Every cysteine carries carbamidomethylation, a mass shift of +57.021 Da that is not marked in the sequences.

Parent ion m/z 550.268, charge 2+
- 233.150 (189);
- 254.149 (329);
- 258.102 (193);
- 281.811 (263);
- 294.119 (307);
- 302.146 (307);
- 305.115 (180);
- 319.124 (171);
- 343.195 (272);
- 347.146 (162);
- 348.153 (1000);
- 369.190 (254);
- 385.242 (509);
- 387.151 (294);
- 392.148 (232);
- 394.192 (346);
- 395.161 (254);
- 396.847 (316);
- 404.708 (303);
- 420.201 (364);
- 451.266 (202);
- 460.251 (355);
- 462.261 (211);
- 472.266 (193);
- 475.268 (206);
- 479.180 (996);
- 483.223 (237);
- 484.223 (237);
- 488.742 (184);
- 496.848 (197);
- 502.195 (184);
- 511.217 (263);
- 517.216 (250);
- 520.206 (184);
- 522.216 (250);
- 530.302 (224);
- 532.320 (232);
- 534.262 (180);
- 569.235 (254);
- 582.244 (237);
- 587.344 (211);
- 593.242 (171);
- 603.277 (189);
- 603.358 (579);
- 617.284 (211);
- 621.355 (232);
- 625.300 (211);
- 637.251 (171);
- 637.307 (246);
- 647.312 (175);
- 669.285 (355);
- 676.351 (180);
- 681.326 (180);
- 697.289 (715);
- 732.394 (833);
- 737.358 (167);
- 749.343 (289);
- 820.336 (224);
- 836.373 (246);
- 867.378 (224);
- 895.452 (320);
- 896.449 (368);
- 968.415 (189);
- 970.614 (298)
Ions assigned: 233.15: y2, 621.36: y6, 479.18: b4, 697.29: b6, 867.38: b8, 385.24: y4-H2O, 532.32: y5-H2O, 603.36: y6-H2O, 732.39: y7-H2O, 895.45: y8-H2O, 669.29: a6, 511.22: int. YEAF
Sequences that fit:
* DAYEAFLGTL	90%
Modifications: none | Chemical formula: C51H74N10O17 | Calculated monoisotopic mass: 1098.5233 Da | Share of listed intensity explained: 29% | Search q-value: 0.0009 | Protein: Glycine cleavage system H protein (gcvH, B8H4V5) | Position in protein: 112-121 | Residues whose order the peaks leave open: D1-E4, A5-F6, L7-G8, T9-L10

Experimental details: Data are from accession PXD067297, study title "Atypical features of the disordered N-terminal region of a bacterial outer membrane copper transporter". The material is from Caulobacter vibrioides NA1000. Sample conditions: strain: NA1000; medium: PYE. The peptides come from proteins digested with trypsin. The measurements were made on timsTOF Pro.